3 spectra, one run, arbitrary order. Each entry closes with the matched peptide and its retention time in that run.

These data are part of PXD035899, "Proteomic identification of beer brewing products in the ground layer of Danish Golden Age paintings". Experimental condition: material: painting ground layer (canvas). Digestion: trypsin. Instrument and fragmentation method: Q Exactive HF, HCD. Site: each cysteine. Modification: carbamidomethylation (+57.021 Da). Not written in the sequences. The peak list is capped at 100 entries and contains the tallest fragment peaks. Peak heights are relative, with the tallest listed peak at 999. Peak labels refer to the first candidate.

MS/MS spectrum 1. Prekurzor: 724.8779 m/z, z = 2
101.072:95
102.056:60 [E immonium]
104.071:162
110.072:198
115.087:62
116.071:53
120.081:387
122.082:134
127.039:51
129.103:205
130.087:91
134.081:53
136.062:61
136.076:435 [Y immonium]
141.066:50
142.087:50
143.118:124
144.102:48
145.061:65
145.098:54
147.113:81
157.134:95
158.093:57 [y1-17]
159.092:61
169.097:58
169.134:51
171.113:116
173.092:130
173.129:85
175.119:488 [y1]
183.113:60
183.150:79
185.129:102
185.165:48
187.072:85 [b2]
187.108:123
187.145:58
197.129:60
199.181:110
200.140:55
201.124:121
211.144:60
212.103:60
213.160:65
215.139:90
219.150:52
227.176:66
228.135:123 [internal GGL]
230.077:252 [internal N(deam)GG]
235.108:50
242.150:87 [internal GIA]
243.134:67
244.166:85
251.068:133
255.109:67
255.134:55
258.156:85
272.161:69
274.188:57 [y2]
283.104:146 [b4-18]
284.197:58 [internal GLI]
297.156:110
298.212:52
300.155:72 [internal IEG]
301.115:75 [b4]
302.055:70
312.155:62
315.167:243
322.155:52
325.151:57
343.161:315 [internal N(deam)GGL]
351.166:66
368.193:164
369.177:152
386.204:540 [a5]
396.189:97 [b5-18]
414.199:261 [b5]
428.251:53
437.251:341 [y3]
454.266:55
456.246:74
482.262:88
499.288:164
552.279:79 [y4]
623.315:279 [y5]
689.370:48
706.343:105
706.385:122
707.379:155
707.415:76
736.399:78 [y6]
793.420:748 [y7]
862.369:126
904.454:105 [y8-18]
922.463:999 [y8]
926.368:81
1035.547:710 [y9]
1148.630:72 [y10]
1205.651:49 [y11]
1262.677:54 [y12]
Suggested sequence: AN(deam)GGLIEGIADYVR
Assignment confidence: near certain
Eluted at 53.1 min

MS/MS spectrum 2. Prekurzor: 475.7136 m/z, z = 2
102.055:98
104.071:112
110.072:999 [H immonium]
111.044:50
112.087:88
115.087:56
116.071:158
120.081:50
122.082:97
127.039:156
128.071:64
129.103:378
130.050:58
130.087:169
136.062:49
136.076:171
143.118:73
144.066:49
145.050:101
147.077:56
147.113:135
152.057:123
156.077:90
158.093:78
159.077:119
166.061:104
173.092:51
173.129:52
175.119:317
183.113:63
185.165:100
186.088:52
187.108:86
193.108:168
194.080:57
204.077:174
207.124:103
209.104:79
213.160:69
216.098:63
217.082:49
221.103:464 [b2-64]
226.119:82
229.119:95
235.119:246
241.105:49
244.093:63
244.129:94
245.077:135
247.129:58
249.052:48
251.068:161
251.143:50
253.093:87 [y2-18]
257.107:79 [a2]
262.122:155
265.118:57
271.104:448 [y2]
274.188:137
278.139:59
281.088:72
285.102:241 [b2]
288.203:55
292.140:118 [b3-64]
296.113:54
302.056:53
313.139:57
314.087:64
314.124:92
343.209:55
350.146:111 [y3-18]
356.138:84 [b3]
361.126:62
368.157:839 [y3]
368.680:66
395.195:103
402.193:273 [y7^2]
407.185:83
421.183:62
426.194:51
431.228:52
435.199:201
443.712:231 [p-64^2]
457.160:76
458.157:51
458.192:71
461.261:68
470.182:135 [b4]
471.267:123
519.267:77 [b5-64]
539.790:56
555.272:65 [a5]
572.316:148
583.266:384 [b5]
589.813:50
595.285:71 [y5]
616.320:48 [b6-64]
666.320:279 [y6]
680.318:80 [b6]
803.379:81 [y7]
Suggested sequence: M(ox)HANLPHD
Assignment confidence: near certain
Eluted at 11.1 min

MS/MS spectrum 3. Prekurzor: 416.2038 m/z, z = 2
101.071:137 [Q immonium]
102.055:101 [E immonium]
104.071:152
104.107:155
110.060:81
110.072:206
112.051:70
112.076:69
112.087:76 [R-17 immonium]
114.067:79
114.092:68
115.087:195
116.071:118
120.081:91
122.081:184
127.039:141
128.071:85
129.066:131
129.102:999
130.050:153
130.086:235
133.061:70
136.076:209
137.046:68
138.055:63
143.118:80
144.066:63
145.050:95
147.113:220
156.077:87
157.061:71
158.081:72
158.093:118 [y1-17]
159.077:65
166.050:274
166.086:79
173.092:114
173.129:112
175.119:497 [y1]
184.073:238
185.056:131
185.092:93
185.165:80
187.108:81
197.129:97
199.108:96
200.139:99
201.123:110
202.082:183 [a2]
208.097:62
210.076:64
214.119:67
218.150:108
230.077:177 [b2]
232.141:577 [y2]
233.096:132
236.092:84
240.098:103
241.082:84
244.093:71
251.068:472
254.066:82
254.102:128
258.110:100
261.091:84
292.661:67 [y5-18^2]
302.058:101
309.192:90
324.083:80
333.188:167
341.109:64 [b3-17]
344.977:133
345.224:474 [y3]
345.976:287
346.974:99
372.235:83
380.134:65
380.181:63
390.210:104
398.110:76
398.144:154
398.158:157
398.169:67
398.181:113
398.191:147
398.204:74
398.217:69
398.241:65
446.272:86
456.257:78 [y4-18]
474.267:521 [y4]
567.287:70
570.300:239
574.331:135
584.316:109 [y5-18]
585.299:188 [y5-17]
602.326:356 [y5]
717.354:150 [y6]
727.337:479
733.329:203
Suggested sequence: NDQELGR
Assignment confidence: near certain
Eluted at 8.5 min